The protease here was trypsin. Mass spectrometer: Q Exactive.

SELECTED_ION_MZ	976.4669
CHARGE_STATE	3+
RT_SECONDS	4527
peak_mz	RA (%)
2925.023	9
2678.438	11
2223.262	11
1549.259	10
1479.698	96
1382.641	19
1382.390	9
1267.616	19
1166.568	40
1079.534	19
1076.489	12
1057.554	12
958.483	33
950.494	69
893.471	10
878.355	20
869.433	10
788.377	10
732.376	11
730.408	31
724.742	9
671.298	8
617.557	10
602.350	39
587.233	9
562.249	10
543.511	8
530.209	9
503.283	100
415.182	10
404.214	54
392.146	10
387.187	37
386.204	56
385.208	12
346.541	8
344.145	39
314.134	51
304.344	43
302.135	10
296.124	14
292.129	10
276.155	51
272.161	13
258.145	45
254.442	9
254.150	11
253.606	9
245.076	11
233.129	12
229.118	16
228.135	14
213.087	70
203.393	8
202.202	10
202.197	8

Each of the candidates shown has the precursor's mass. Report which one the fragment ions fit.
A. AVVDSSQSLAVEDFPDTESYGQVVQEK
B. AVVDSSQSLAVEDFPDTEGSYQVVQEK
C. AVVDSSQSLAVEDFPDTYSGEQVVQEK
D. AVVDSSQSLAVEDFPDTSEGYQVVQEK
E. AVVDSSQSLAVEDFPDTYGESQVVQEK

It is D, AVVDSSQSLAVEDFPDTSEGYQVVQEK. b and y ions matched: 13 for A, 13 for B, 12 for C, 15 for D and 12 for E.

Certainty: confident
Annotation:
y2 276.155
y3 404.214
y4 503.283
y5 602.350
y6 730.408
y7 893.471
y8 950.494
y9 1079.534
y10 1166.568
y11 1267.616
y12 1382.641
y13 1479.698
b4 385.208
b10 958.483
b11 1057.554
y2-H2O 258.145
y3-H2O 386.204
y3-NH3 387.187
b9-H2O 869.433
int. PD 213.087
int. QV 228.135
int. VE 229.118
int. ED 245.076
int. SLA-H2O 254.150
int. SLA 272.161
int. YQ 292.129
int. PDT-H2O 296.124
int. VDS 302.135
int. PDT 314.134
int. VED 344.145
int. EDF 392.146
int. AVED 415.182
int. PDTSE 530.209
int. PDTSEG 587.233